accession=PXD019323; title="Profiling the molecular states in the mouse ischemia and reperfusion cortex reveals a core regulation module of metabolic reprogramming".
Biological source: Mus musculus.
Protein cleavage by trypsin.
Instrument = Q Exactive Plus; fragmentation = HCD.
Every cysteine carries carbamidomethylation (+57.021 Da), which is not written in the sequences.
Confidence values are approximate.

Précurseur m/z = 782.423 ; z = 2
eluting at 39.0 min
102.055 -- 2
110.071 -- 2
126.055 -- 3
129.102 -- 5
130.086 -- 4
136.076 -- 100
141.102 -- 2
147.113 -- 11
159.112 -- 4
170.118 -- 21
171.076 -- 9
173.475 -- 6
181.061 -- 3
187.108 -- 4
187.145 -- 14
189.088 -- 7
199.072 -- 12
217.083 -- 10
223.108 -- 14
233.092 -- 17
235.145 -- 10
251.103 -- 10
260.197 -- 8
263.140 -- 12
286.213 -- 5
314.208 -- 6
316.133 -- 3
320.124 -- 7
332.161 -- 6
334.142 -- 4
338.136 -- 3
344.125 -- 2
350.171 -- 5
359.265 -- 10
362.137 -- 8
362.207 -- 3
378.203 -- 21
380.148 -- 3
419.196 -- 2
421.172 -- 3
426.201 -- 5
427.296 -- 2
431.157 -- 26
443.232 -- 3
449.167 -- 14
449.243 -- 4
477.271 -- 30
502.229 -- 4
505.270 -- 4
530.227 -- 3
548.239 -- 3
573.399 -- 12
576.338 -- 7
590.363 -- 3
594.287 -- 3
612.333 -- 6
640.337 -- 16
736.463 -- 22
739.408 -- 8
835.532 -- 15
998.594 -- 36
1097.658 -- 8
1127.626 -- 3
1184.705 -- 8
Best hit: ESYSVYVYK[hydroxyisobutyryl]VLK
Reliability: strong
Chemical formula: C75H114N14O22; Theoretical neutral mass: 1562.8232 Da; Backbone bonds with an ion: 10 of 11; Neutral mass: 1562.831 Da
Peak annotations: 102.055 (a1); 129.102 (y1-H2O); 130.086 (y1-NH3); 136.076 (imm. Y); 147.113 (y1); 159.112 (int. SV-CO); 187.108 (int. SV); 189.088 (a2); 199.072 (b2-H2O); 217.083 (b2); 223.108 (int. SY-CO); 233.092 (int. SY-H2O); 235.145 (int. VY-CO); 251.103 (int. SY); 260.197 (y2); 263.140 (int. VY); 286.213 (int. K[hydroxyisobutyryl]V-CO); 314.208 (int. K[hydroxyisobutyryl]V); 320.124 (int. SYS-H2O); 332.161 (int. YSV-H2O); 338.136 (int. SYS); 350.171 (int. YSV); 359.265 (y3); 362.137 (b3-H2O); 362.207 (int. VYV); 378.203 (int. YK[hydroxyisobutyryl]); 380.148 (b3); 426.201 (int. YVY); 427.296 (int. K[hydroxyisobutyryl]VL); 449.167 (b4-H2O); 449.243 (int. SVYV); 477.271 (int. VYK[hydroxyisobutyryl]); 548.239 (b5-H2O); 573.399 (y4); 576.338 (int. VYK[hydroxyisobutyryl]V); 594.287 (b9-H2O²⁺); 640.337 (int. YVYK[hydroxyisobutyryl]); 736.463 (y5); 835.532 (y6); 998.594 (y7); 1097.658 (y8); 1184.705 (y9)